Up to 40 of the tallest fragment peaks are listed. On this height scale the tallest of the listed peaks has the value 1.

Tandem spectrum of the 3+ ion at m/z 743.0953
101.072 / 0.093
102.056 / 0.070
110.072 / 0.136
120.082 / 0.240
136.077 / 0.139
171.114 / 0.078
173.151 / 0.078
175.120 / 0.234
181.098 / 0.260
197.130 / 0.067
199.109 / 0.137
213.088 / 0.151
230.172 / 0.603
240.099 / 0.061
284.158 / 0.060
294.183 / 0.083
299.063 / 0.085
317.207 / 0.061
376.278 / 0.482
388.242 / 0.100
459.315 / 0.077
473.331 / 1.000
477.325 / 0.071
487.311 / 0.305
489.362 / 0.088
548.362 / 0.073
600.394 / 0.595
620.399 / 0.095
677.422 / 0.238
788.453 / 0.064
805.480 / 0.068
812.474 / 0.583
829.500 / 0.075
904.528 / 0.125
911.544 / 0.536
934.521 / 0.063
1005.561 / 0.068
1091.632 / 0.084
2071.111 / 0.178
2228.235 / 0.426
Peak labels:
y1 +K(+229.16): 376.278
y2 +P: 473.331
y3 +F: 620.399
y4 +G: 677.422
y5 +Q: 805.480
y6 +E: 934.521
y7 +A: 1005.561
b1 +(+229.16)-S: 317.207
b2 +A: 388.242
b3 +V: 487.311
b4 +L: 600.394
b6 +PD: 812.474
b7 +V: 911.544
y5-NH3: 788.453
b9-H2O: 1091.632
a3: 459.315
internal AV: 171.114
internal PT-H2O: 181.098
internal VP: 197.130
internal PT: 199.109
internal PD: 213.088
immonium Q: 101.072
immonium E: 102.056
immonium F: 120.082
cleaved tag: 230.172
Assignment: (+229.16)-SAVLPDVPTIAEQGFPK(+229.16)
Estimated confidence: 99%
Other contenders: n/a
Modifications: a TMT 6/10/11-plex tag on the N-terminus and a TMT 6/10/11-plex tag on K17 | Chemical formula: C97[13C]8H169N21[15N]2O29 | Theoretical neutral mass: 2226.2666 Da | Share of listed intensity explained: 76% | Bonds covered: 13 of 16 | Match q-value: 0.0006 | Neutral mass: 2226.264 Da | Order not shown by the fragments: P5-D6, P8-I10

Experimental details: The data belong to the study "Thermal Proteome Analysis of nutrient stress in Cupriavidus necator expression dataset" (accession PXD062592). Taxonomy: Cupriavidus necator H16. Protease: trypsin. Instrument = Q Exactive. Peaks come from MaxQuant's processed lists, in which most multiply charged fragments are given as 1+.